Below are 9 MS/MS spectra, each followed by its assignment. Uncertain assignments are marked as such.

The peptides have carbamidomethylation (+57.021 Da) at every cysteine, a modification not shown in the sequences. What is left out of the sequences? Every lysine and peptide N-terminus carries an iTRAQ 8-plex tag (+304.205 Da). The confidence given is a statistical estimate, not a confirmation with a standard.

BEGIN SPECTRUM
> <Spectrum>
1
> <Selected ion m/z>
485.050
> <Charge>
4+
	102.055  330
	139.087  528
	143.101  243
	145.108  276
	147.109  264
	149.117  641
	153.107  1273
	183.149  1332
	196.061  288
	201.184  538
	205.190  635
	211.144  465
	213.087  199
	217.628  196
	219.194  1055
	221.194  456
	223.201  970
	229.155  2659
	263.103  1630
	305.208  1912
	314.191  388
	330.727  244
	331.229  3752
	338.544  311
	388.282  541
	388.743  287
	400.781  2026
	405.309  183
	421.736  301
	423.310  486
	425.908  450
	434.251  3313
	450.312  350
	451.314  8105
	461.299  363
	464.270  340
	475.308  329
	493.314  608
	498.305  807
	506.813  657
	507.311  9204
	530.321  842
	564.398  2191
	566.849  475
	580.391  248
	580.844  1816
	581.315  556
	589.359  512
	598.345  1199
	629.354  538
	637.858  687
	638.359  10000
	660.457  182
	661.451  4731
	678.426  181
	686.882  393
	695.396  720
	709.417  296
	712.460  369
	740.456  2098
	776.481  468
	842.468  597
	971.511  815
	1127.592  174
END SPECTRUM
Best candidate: EFKFDPLK via the M+1 peak (confident)
Formula: C71[13C]21H146N19[15N]3O22
Protein's organism: Phaeodactylum tricornutum
Measured neutral mass: 1936.171 Da (M+1 peak)
Matched peaks:
- y1, 451.31
- y2, 564.40
- y3, 661.45
- y3++, 331.23
- y4, 776.48
- y4++, 388.74
- y6++, 678.43
- b1, 434.25
- b2, 581.32
- b3++, 507.31
- b4++, 580.84
- b5++, 638.36
- b6++, 686.88
- b3-H2O++, 498.31
- b5-H2O++, 629.35
- internal PL-CO, 183.15
- internal PL, 211.14
- internal DP, 213.09
- internal FD, 263.10
- internal KFD, 695.40
- internal FKFD, 842.47
- immonium E, 102.06
- whole tag, 305.21

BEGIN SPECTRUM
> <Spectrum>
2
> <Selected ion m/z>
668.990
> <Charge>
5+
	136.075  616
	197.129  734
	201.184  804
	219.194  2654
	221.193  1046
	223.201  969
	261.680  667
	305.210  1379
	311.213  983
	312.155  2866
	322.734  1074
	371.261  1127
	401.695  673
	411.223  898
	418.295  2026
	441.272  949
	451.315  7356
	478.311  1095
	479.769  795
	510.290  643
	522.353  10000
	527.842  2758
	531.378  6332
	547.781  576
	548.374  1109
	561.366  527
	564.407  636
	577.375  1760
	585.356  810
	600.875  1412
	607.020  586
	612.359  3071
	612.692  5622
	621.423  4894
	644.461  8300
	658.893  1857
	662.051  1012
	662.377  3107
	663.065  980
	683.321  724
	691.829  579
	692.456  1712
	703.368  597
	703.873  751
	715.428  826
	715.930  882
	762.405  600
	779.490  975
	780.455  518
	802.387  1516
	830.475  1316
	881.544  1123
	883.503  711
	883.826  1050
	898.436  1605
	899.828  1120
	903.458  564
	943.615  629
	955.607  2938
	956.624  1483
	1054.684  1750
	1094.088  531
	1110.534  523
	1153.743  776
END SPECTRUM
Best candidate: LILPVDVVLADKFDNDANSAVAK via the M+1 peak (probable) or LILPVDVVLADKFDN[Deamidated]DANSAVAK (unlikely) or LILPVDVVLADKFDNDAN[Deamidated]SAVAK (unlikely)
Either deamidation, or the instrument picked a heavier isotope.
Formula: C130[13C]21H251N36[15N]3O44
Protein's organism: Phaeodactylum tricornutum
Measured neutral mass: 3339.914 Da (M+1 peak)
Matched peaks (best match):
- y1, 451.32
- y2, 522.35
- y2++, 261.68
- y3, 621.42
- y3++, 311.21
- y4, 692.46
- y5, 779.49
- y15++, 1094.09
- b1, 418.30
- b2, 531.38
- b3, 644.46
- b6, 955.61
- b7, 1054.68
- b8, 1153.74
- internal PV, 197.13
- internal PVD, 312.16
- internal PVDV, 411.22
- internal PVDVV, 510.29
- whole tag, 305.21

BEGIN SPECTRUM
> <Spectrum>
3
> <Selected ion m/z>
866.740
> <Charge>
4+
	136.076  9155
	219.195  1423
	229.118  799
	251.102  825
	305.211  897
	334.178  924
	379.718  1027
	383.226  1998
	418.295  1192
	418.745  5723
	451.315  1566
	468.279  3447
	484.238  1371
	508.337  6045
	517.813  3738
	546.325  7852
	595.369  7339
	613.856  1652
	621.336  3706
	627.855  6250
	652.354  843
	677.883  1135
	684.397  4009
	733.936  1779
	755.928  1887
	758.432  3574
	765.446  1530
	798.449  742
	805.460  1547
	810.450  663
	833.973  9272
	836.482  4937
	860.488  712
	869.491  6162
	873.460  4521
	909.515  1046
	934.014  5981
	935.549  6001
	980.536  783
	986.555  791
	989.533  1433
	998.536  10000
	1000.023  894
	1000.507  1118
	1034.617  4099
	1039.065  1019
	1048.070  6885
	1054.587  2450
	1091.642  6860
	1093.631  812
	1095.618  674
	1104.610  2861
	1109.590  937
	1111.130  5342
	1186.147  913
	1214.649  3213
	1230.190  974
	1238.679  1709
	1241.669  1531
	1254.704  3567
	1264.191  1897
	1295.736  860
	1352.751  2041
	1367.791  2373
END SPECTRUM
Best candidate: ISM[Oxidation]LAVVGYLVQ[Deamidated]EAGVRLPGTIDYSGK via the M+2 peak (probable)
Formula: C142[13C]14H257N37[15N]2O46S
Measured neutral mass: 3462.931 Da (M+2 peak)
Matched peaks:
- y1, 451.32
- y2, 508.34
- y3, 595.37
- y4, 758.43
- y4++, 379.72
- y5, 873.46
- y6, 986.56
- y9, 1241.67
- y9++, 621.34
- y10++, 677.88
- y11++, 755.93
- y12++, 805.46
- y13++, 833.97
- y14++, 869.49
- y15++, 934.01
- y16++, 998.54
- y17++, 1048.07
- y18++, 1104.61
- y19++, 1186.15
- y20++, 1214.65
- y21++, 1264.19
- b1, 418.30
- b3, 652.35
- b4, 765.45
- b5, 836.48
- b6, 935.55
- b7, 1034.62
- b8, 1091.64
- b9, 1254.70
- b10, 1367.79
- b17++, 1054.59
- b18++, 1111.13
- b21++, 1238.68
- b23++, 1352.75
- y14-H2O++, 860.49
- y16-H2O++, 989.53
- y17-H2O++, 1039.07
- y18-H2O++, 1095.62
- b21-NH3++, 1230.19
- internal VQ[Deamidated], 229.12
- internal YS, 251.10
- internal GYL, 334.18
- internal PGTID, 484.24
- immonium Y, 136.08
- whole tag, 305.21

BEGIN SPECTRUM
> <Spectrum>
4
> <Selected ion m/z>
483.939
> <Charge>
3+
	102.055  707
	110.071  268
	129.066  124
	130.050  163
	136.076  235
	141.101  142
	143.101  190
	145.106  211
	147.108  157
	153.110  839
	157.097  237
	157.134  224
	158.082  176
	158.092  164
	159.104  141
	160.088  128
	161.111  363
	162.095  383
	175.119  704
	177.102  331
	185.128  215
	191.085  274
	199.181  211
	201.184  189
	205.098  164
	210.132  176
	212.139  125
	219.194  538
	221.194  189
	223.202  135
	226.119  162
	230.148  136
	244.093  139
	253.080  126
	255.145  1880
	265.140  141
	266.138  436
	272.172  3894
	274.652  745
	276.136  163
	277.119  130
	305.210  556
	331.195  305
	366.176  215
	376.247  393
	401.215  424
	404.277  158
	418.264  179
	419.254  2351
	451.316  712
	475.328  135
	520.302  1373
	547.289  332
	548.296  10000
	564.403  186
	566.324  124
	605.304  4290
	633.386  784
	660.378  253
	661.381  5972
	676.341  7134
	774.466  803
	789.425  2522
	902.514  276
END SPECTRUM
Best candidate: NELIAGFEPR (confident)
Formula: C58[13C]7H104N17[15N]O19
Protein's organism: Phaeodactylum tricornutum
Measured neutral mass: 1448.795 Da
Matched peaks:
- y1, 175.12
- y2, 272.17
- y3, 401.22
- y5, 605.30
- y6, 676.34
- y7, 789.43
- b1, 419.25
- b2, 548.30
- b3, 661.38
- b4, 774.47
- y1-NH3, 158.09
- y2-NH3, 255.15
- a2, 520.30
- a3, 633.39
- internal AG, 129.07
- internal IA-CO, 157.13
- internal GF-CO, 177.10
- internal IA, 185.13
- internal GF, 205.10
- internal AGF, 276.14
- internal FE, 277.12
- immonium E, 102.06
- whole tag, 305.21

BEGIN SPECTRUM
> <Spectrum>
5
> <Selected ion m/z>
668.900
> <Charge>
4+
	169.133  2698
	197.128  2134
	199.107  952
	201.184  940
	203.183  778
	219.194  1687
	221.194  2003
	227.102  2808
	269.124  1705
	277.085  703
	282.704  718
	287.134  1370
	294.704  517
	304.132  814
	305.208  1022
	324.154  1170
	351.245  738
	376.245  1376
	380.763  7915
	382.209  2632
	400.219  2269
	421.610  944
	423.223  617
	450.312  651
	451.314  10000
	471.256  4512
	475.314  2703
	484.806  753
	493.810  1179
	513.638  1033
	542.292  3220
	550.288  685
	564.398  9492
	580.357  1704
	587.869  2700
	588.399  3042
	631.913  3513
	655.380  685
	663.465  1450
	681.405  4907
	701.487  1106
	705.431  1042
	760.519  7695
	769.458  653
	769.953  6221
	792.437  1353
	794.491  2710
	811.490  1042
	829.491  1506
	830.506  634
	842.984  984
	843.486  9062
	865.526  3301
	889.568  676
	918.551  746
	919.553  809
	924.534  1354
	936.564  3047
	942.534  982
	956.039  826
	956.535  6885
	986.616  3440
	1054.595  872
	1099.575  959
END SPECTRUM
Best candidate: AVILEKM[Oxidation]EFPEPVIK via the M+1 peak (confident)
Formula: C103[13C]21H207N26[15N]3O32S
Protein's organism: Phaeodactylum tricornutum
Measured neutral mass: 2671.571 Da (M+1 peak)
Matched peaks:
- y1, 451.31
- y2, 564.40
- y2++, 282.70
- y3, 663.47
- y4, 760.52
- y4++, 380.76
- y5, 889.57
- y6, 986.62
- y6++, 493.81
- b1, 376.25
- b2, 475.31
- b3, 588.40
- b4, 701.49
- b6++, 631.91
- b7++, 705.43
- b8++, 769.95
- b9++, 843.49
- b11++, 956.54
- b13++, 1054.60
- y6-H2O++, 484.81
- internal PV-CO, 169.13
- internal PV, 197.13
- internal PE-CO, 199.11
- internal PE, 227.10
- internal M[Oxidation]E, 277.09
- internal PEP, 324.15
- internal PEPV, 423.22
- whole tag, 305.21

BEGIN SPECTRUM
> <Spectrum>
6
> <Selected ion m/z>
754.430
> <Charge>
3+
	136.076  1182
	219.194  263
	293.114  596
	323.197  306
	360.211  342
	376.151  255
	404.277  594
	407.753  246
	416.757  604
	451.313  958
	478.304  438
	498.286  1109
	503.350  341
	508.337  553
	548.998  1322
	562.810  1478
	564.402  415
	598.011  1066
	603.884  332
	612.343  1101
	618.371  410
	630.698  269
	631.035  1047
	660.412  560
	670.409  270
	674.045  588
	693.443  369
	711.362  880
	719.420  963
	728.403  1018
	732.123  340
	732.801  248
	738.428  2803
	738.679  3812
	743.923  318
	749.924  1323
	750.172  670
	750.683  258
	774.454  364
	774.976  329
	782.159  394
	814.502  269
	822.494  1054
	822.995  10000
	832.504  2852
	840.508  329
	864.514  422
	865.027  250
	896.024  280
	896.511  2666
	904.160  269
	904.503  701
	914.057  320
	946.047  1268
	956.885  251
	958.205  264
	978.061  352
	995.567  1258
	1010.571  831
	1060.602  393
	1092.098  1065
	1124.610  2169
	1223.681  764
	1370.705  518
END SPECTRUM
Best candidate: VVDTIYEVM[Oxidation]PDILK via the M+2 peak (confident)
Formula: C89[13C]14H171N21[15N]2O30S
Protein's organism: Phaeodactylum tricornutum
Measured neutral mass: 2260.268 Da (M+2 peak)
Matched peaks:
- y1, 451.31
- y2, 564.40
- b1, 404.28
- b2, 503.35
- b3, 618.37
- b4, 719.42
- b5, 832.50
- b6, 995.57
- b7, 1124.61
- b8, 1223.68
- b9, 1370.71
- b5-H2O, 814.50
- internal EVM[Oxidation], 376.15
- immonium Y, 136.08

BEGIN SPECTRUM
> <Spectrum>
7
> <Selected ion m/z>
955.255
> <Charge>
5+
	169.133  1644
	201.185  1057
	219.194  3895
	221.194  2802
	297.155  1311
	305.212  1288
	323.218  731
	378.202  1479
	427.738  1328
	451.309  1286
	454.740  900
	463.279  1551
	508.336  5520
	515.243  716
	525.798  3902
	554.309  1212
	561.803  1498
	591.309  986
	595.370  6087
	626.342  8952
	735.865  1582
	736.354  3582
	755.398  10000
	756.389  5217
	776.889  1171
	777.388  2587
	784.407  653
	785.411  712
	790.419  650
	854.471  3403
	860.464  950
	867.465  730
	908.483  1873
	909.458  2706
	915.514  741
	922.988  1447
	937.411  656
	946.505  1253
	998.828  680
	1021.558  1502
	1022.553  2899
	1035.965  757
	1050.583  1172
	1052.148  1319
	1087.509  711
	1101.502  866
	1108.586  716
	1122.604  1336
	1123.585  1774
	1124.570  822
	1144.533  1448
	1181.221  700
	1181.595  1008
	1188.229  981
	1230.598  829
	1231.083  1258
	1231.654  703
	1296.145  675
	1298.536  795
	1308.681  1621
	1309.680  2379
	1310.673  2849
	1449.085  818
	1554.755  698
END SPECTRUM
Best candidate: SAYPGQITSNM[Oxidation]FCAGYLEGGKDSCQGDSGGPVVCSGK via the M+2 peak (possible) or SAYPGQITSN[Deamidated]M[Oxidation]FCAGYLEGGKDSCQGDSGGPVVCSGK via the M+1 peak (unlikely) or SAYPGQITSNM[Oxidation]FCAGYLEGGKDSCQ[Deamidated]GDSGGPVVCSGK via the M+1 peak (unlikely)
Either deamidation, or the instrument picked a heavier isotope.
Protein's organism: Bos taurus
Measured neutral mass: 4771.239 Da (M+2 peak)
Matched peaks (best match):
- y2, 508.34
- y3, 595.37
- y4, 755.40
- y4++, 378.20
- y5, 854.47
- y5++, 427.74
- y7, 1050.58
- y7++, 525.80
- y8++, 554.31
- y19++, 1230.60
- b2, 463.28
- b3, 626.34
- b6, 908.48
- b7, 1021.56
- b8, 1122.60
- whole tag, 305.21
- b7 isotope, 1022.55

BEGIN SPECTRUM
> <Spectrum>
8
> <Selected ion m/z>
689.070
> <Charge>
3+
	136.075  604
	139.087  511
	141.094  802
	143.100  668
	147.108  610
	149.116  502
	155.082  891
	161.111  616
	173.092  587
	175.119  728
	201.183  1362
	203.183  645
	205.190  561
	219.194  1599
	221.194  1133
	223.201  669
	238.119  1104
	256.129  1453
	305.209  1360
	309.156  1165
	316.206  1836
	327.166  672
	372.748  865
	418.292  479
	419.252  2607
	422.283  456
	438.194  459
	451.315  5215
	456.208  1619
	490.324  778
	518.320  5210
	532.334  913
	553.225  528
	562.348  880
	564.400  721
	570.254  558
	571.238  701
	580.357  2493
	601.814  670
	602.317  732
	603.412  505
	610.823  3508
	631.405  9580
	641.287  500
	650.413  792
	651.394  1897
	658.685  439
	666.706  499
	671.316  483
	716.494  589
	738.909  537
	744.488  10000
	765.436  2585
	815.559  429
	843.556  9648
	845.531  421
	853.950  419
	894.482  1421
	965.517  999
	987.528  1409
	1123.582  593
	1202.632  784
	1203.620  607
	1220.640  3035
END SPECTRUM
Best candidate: NVLIVPGTAENAQ[Deamidated]K via the M+2 peak (probable)
Formula: C77[13C]14H155N23[15N]2O28
Protein's organism: Phaeodactylum tricornutum
Measured neutral mass: 2064.188 Da (M+2 peak)
Matched peaks:
- y1, 451.32
- y2, 580.36
- y3, 651.39
- y4, 765.44
- y5, 894.48
- y6, 965.52
- y8, 1123.58
- y9, 1220.64
- y9++, 610.82
- b1, 419.25
- b2, 518.32
- b3, 631.41
- b4, 744.49
- b5, 843.56
- y2-H2O, 562.35
- y9-H2O, 1202.63
- y9-NH3, 1203.62
- y9-H2O++, 601.81
- a2, 490.32
- a3, 603.41
- a4, 716.49
- a5, 815.56
- internal PG, 155.08
- internal TA, 173.09
- internal PGT-H2O, 238.12
- internal PGT, 256.13
- internal PGTA, 327.17
- internal PGTAE, 456.21
- whole tag, 305.21
- y9-H2O++ isotope, 602.32

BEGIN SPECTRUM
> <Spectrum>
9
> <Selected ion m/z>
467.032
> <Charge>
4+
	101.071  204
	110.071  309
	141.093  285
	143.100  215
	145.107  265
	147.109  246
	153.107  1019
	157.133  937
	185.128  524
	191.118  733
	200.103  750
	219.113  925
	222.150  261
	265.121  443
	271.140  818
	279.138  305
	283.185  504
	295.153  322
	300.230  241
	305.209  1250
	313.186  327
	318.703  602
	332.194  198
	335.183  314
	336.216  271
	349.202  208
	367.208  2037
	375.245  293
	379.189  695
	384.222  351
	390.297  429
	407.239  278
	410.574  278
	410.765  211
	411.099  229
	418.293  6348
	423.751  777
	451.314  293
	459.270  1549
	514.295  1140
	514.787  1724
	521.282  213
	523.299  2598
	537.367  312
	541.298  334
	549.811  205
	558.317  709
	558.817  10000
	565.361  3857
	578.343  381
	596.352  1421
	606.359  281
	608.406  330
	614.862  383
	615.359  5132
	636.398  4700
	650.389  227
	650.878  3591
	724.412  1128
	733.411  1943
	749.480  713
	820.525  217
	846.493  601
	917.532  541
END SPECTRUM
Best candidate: no confident match
Measured neutral mass: 1864.099 Da

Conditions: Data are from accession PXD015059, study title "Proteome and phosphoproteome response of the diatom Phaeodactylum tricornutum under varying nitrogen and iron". The sample was sourced from Phaeodactylum tricornutum. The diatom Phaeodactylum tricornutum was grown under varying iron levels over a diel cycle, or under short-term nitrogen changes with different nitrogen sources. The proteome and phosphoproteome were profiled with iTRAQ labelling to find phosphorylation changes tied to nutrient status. The digestion used trypsin. Recorded on LTQ Orbitrap Velos.